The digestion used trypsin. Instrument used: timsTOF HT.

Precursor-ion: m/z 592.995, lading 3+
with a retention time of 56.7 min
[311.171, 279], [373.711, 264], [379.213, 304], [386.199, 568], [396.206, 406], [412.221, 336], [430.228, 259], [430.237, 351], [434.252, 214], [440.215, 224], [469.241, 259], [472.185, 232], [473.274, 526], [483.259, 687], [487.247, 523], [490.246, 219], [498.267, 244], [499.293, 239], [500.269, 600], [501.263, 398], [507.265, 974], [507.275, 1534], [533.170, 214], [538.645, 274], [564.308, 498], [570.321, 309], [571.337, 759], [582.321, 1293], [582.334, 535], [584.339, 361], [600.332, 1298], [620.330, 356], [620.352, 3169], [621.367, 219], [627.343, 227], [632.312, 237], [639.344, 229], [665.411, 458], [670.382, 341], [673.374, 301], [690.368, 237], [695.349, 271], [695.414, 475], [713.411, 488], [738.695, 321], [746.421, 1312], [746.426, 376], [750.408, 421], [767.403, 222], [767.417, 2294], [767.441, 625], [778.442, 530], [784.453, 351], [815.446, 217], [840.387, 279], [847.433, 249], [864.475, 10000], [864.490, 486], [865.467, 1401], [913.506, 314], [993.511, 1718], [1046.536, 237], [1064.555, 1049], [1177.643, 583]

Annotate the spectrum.
864.475: y7 | 620.352: y5 | 767.417: y6 | 993.511: y8 | 600.332: b6 | 582.321: b6-H2O | 1064.555: y9 | 507.265: y4 | 483.259: b5-H2O | 767.441: b8-NH3 | 1177.643: y10 | 386.199: internal SQAV | 713.411: b7 | 695.414: b7-H2O | 501.263: b5 | 784.453: b8 | 412.221: b4-H2O | 913.506: b9 | 379.213: y3 | 430.228: b4 | 847.433: y7-NH3 | 1046.536: y9-H2O | 490.246: y4-NH3

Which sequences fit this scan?
TISQAVIAEPFLQGFR (confident, 99%)

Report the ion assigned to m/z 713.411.
m/z: 713.411 | Ion: b7 | Description: the first 7 residues (TISQAVI), charge 1+

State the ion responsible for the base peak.
mz=864.475; ion=y7; description=the last 7 residues (PFLQGFR), charge 1+

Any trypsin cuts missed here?
None were missed.